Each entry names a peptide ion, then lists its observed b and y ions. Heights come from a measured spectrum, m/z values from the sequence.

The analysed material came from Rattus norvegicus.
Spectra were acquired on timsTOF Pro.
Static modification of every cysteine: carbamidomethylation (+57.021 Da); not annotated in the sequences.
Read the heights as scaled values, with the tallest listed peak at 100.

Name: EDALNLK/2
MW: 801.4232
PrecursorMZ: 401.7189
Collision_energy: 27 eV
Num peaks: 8
245.077 77 b2
260.197 81 y2
374.240 34 y3
429.198 25 b4
487.324 79 y4
543.241 21 b5
558.361 98 y5
673.388 100 y6

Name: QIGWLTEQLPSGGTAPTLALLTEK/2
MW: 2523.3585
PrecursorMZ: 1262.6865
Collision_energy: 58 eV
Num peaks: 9
485.251 59 b4
490.287 93 y4
603.371 62 y5
828.425 84 b7
985.593 88 y9
1069.568 100 b9
1253.652 37 b11
1455.805 71 y15
1568.889 32 y16

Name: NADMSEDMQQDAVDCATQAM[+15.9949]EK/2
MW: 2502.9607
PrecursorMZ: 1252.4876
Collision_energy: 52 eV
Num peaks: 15
423.191 58 y3
494.228 100 y4
622.286 76 y5
723.334 15 y6
763.256 70 b7
794.371 41 y7
894.297 45 b8
1022.355 25 b9
1069.429 62 y9
1150.414 41 b10
1168.497 33 y10
1265.441 10 b11
1336.478 62 b12
1354.561 47 y12
1550.573 39 b14

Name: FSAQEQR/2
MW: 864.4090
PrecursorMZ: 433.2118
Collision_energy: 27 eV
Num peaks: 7
235.108 42 b2
303.178 30 y2
432.220 71 y3
434.203 95 b4
560.279 38 y4
631.316 54 y5
718.348 100 y6

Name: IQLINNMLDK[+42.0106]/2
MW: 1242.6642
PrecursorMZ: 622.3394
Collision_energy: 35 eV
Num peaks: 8
242.150 100 b2
355.234 32 b3
468.318 53 b4
548.275 70 y4
662.318 44 y5
776.361 73 y6
889.445 35 y7
1002.529 63 y8

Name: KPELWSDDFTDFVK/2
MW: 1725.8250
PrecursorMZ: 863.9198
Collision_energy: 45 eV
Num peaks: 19
355.198 48 b3
393.250 100 y3
468.282 75 b4
508.277 74 y4
609.324 73 y5
654.361 55 b5
741.393 71 b6
756.393 11 y6
856.420 53 b7
871.420 65 y7
971.447 55 b8
986.447 78 y8
1073.479 44 y9
1219.563 41 b10
1259.558 54 y10
1334.590 44 b11
1481.658 11 b12
1580.727 75 b13
1598.737 10 y13

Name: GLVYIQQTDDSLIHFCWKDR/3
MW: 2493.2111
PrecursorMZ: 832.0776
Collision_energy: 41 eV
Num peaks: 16
418.241 32 y3
524.743 51 y7^2
546.329 34 b5
674.387 18 b6
681.343 42 y10^2
764.351 55 y5
796.370 40 y12^2
802.446 25 b7
846.894 62 y13^2
910.923 100 y14^2
911.419 38 y6
974.952 48 y15^2
1031.494 43 y16^2
1048.478 37 y7
1113.026 34 y17^2
1162.560 55 y18^2

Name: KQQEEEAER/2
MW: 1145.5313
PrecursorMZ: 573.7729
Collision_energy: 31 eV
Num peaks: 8
375.199 64 y3
385.219 57 b3
504.241 34 y4
633.284 75 y5
762.326 43 y6
772.347 39 b6
890.385 100 y7
1018.444 92 y8

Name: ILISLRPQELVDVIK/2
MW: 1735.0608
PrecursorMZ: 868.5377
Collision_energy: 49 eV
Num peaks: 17
227.175 22 b2
260.197 42 y2
359.265 34 y3
474.292 100 y4
573.361 30 y5
686.445 19 y6
696.477 33 b6
793.529 23 b7
815.487 12 y7
921.588 15 b8
1050.631 23 b9
1163.715 20 b10
1196.700 19 y10
1262.783 14 b11
1377.810 33 b12
1476.878 23 b13
1589.963 17 b14

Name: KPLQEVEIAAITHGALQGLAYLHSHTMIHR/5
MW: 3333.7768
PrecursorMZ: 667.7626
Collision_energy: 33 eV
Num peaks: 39
312.178 38 y2
339.239 34 b3
412.729 53 b7^2
425.262 44 y3
467.298 33 b4
469.271 73 b8^2
504.790 52 b9^2
509.754 53 y8^2
540.308 38 b10^2
556.302 35 y4
566.296 46 y9^2
596.340 30 b5
647.374 5 b12^2
647.827 61 y10^2
657.350 32 y5
683.346 86 y11^2
695.409 39 b6
739.888 55 y12^2
744.414 22 b14^2
768.399 33 y13^2
779.933 52 b15^2
794.409 13 y6
824.451 100 b7
832.428 42 y14^2
836.475 86 b16^2
881.441 38 y7
900.504 43 b17^2
924.489 36 y16^2
929.015 35 b18^2
937.535 20 b8
952.999 40 y17^2
985.557 24 b19^2
1008.572 25 b9
1018.500 29 y8
1021.529 39 y18^2
1079.609 35 b10
1128.595 17 y20^2
1164.113 24 y21^2
1535.790 18 y13